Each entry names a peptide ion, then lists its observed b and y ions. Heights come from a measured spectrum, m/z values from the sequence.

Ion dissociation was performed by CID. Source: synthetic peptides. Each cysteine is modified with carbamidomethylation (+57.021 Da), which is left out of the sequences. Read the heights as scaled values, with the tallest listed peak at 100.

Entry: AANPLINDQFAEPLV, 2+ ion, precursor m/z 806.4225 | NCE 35
231.17 1 y2
257.12 1 b3
328.22 43 y3
354.18 1 b4
457.27 9 y4
467.26 8 b5
528.30 3 y5
580.35 48 b6
675.37 9 y6
694.39 8 b7
803.43 1 y7
918.46 11 y8
937.47 8 b9
1032.50 70 y9
1084.54 9 b10
1145.58 14 y10
1155.58 20 b11
1258.67 1 y11
1284.62 100 b12
1355.72 8 y12
1381.67 1 b13
1494.76 1 b14

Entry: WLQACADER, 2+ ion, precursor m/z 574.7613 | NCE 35
175.12 2 y1
245.62 1 y4 2+
300.17 24 b2
304.16 26 y2
325.63 2 y5 2+
361.15 1 y6 2+
419.19 7 y3
425.18 12 y7 2+
428.23 24 b3
481.72 3 y8 2+
490.23 12 y4
499.27 10 b4
650.26 26 y5
659.30 4 b5
721.29 61 y6
730.33 3 b6
845.36 17 b7
849.35 100 y7
962.44 6 y8
974.40 2 b8

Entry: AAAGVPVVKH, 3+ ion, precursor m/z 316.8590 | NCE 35
143.08 10 b2
156.08 1 y1
192.12 1 y3 2+
214.12 1 b3
241.66 1 y4 2+
271.14 1 b4
284.17 1 y2
290.18 3 y5 2+
339.72 1 y6 2+
368.23 7 y7 2+
370.21 1 b5
383.24 1 y3
397.25 1 b9 2+
403.75 100 y8 2+
439.27 9 y9 2+
467.26 1 b6
482.31 1 y4
566.33 1 b7
579.36 3 y5

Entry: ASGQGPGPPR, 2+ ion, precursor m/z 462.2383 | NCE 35
159.08 28 b2
175.12 16 y1
262.15 7 y5 2+
272.17 16 y2
344.16 50 b4
354.69 8 y7 2+
369.22 50 y3
383.20 40 y8 2+
401.18 33 b5
426.25 47 y4
426.72 47 y9 2+
498.23 9 b6
523.30 63 y5
555.25 14 b7
580.32 100 y6
749.36 7 b9
765.40 30 y8
852.43 3 y9

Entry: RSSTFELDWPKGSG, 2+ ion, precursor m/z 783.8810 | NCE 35
244.14 1 b2
331.17 1 b3
348.19 7 y4
411.21 1 b7 2+
430.22 1 y8 2+
432.22 1 b4
445.24 24 y5
561.76 2 b9 2+
568.27 1 y10 2+
579.29 3 b5
610.29 5 b10 2+
618.80 1 y11 2+
631.32 45 y6
662.31 1 y12 2+
674.34 2 b11 2+
702.85 14 b12 2+
708.33 29 b6
746.35 15 y7
746.36 15 b13 2+
821.42 10 b7
859.43 5 y8
936.44 100 b8
988.47 1 y9
1122.52 80 b9
1135.54 1 y10
1219.57 2 b10
1236.59 2 y11
1323.62 1 y12
1347.67 2 b11
1404.69 1 b12
1410.65 1 y13

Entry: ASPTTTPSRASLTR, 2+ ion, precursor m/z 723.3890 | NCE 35
256.13 1 b3
276.17 14 y2
357.18 11 b4
389.25 13 y3
444.26 31 y8 2+
450.23 2 b9 2+
458.22 4 b5
476.28 20 y4
485.75 21 b10 2+
494.78 18 y9 2+
529.27 5 b11 2+
545.30 20 y10 2+
547.32 47 y5
559.27 10 b6
644.35 100 y12 2+
687.87 36 y13 2+
743.36 1 b8
790.45 4 y7
887.51 35 y8
899.46 30 b9
970.50 10 b10
988.55 14 y9
1057.53 14 b11
1089.60 1 y10
1170.61 17 b12
1190.65 5 y11
1271.66 70 b13
1287.70 3 y12

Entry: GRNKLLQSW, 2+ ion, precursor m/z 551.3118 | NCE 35
205.10 33 y1
214.13 6 b2
285.18 3 b5 2+
292.13 66 y2
328.17 13 b3
341.72 7 b6 2+
405.75 20 b7 2+
420.19 17 y3
449.27 78 b8 2+
456.27 30 b4
533.27 48 y4
569.35 44 b5
646.36 7 y5
682.44 100 b6
774.45 4 y6
810.49 98 b7
888.49 9 y7
897.53 7 b8

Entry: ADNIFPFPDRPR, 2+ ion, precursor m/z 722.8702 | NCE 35
272.17 5 y2
301.11 2 b3
394.21 1 y6 2+
414.20 3 b4
428.27 20 y3
442.74 6 y7 2+
516.27 10 y8 2+
543.30 1 y4
561.27 3 b5
572.82 2 y9 2+
587.29 1 b10 2+
629.84 100 y10 2+
640.35 5 y5
658.32 1 b6
687.35 1 y11 2+
787.42 1 y6
805.39 1 b7
884.47 12 y7
902.44 1 b8
1017.47 2 b9
1031.54 3 y8
1144.63 1 y9
1173.57 2 b10
1270.62 1 b11

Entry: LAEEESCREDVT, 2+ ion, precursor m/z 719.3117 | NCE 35
219.13 1 y2
314.17 2 b3
334.16 1 y3
390.17 1 y6 2+
433.69 1 y7 2+
443.21 2 b4
463.20 1 y4
488.21 1 b8 2+
552.73 2 b9 2+
562.73 1 y9 2+
572.26 4 b5
610.25 66 b10 2+
619.30 4 y5
627.25 3 y10 2+
659.29 1 b6
659.78 100 b11 2+
779.34 4 y6
819.32 2 b7
866.37 10 y7
975.42 4 b8
995.41 5 y8
1104.46 5 b9
1124.45 4 y9
1219.49 15 b10
1253.49 2 y10
1318.56 2 b11
1324.53 1 y11

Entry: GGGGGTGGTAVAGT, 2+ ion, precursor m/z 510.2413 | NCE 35
172.07 1 b3
177.09 1 y2
229.09 1 b4
248.12 2 y3
286.11 1 b5
347.19 2 y4
387.16 1 b6
418.23 2 y5
444.18 1 b7
501.21 100 b8
519.28 1 y6
576.30 1 y7
602.25 1 b9
633.32 2 y8
673.29 2 b10
734.37 1 y9
772.36 10 b11
791.39 1 y10
843.40 5 b12
848.41 1 y11
900.42 2 b13
905.43 1 y12
962.45 1 y13